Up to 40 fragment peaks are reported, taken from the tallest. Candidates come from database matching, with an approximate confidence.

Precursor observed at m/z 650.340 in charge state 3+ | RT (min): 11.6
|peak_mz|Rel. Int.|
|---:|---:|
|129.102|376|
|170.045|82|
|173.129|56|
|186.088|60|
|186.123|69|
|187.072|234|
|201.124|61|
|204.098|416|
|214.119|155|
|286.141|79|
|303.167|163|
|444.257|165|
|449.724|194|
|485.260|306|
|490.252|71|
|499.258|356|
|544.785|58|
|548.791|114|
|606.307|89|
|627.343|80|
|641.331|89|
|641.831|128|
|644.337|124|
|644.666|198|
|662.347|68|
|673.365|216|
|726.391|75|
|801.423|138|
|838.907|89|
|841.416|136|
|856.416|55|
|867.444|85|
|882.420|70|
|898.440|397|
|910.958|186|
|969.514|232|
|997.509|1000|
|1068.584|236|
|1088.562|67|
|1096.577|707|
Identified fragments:
* 997.51 = b10-NH3
* 129.10 = y1-H2O
* 499.26 = b10-NH3^2
* 644.67 = parent-NH3^3
* 910.96 = y17^2
* 644.34 = parent-H2O^3
* 867.44 = y16^2
Possible identities:
#1 KSALENGDKAEMAEKISK (60%)

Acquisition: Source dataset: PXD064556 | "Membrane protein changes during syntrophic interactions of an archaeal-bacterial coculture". The study covers Nitratidesulfovibrio vulgaris str. Hildenborough and Methanococcus maripaludis S2. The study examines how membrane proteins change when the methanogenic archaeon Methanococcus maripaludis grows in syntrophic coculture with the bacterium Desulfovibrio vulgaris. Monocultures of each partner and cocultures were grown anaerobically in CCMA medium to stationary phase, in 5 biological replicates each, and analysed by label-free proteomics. The sample: treatment: monoculture; material: whole cells; medium: CCMA medium, anaerobic, 37 °C; time: stationary phase. The sample was digested using trypsin. The measurements used Orbitrap Exploris 480 as the mass spectrometer and HCD for fragmentation.